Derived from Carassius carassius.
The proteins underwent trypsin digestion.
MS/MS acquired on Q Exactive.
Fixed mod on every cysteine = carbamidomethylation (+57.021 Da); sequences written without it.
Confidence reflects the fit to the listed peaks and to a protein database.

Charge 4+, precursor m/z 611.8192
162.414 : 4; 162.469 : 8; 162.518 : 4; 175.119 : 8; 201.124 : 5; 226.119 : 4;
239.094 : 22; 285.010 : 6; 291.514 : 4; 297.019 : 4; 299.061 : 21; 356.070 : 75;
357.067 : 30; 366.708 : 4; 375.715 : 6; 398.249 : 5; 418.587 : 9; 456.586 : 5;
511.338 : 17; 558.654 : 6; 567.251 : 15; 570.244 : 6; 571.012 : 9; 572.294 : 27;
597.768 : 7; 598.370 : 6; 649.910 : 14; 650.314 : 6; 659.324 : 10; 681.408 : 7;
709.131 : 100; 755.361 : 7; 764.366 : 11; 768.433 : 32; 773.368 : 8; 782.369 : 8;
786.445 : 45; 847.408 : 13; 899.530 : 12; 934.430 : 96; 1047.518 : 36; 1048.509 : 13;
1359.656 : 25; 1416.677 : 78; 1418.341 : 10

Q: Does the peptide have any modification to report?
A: No reportable modification.

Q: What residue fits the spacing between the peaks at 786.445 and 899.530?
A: Here the gap is 113.085, a match for leucine or isoleucine (L/I) with its residue mass of 113.084.

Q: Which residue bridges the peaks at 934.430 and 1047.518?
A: Taking the difference yields 113.088, in agreement with leucine or isoleucine (L/I), residue mass 113.084.

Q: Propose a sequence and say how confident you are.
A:
1) RLQLSTSLEGPSQISSTSPYHR | 99%

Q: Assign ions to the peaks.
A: 175.119 y1; 572.294 y4; 659.324 y5; 847.408 y7; 934.430 y8; 1047.518 y9; 1359.656 y12; 1416.677 y13; 773.368 y14 2+; 398.249 b3; 511.338 b4; 598.370 b5; 786.445 b7; 899.530 b8; 764.366 y14-H2O 2+; 681.408 b6-H2O; 768.433 b7-H2O; 201.124 internal LS

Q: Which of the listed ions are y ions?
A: y1, y4, y5, y7, y8, y9, y12, y13 and y14.

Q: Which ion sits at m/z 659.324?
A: The annotation at m/z 659.324 is y5, which stands for the last 5 residues (SPYHR), charge 1+.